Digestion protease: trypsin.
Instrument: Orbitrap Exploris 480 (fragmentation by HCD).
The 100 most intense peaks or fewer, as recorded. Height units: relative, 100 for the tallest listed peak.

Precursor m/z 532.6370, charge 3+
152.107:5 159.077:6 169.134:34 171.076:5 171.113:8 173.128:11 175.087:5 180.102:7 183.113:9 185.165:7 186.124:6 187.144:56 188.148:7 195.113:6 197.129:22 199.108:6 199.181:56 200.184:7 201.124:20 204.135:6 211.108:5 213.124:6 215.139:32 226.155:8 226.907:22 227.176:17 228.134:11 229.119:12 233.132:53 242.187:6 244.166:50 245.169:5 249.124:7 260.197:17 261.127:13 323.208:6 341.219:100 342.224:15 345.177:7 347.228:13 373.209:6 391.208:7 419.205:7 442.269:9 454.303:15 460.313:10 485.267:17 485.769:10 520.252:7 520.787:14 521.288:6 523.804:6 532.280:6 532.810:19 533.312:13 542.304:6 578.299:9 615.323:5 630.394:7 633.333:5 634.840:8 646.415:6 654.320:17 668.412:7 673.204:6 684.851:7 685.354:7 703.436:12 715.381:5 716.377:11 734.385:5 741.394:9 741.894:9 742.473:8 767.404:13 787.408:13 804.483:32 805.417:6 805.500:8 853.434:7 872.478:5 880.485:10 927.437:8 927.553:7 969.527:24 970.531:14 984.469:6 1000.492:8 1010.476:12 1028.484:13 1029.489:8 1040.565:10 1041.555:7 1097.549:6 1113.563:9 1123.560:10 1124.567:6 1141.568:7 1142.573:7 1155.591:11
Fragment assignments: 187.144 [a(2)]; 215.139 [b(2)]; 969.527 [y(8)]; 197.129 [b(2)-18]; 485.267 [y(8)(2+)]; 260.197 [y(2)]; 970.531 [y(8) M+1]; 520.787 [y(9)(2+)]; 1155.591 [y(10)]; 485.769 [y(8)(2+) M+1]; 1040.565 [y(9)]; 578.299 [y(10)(2+)]; 634.840 [y(11)(2+)]; 419.205 [int. RDF]; 188.148 [a(2) M+1]; 521.288 [y(9)(2+) M+1]; 204.135 [y(3)(2+)]; 242.187 [y(2)-18]; 872.478 [y(7)]
Likeliest peptide: ITIIDAPGHRDFIK (confidence 0.99)
Precursor mass error: +3.8 ppm
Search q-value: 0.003
Observed mass: 1594.889 Da
Cleavage: one end was not made by the enzyme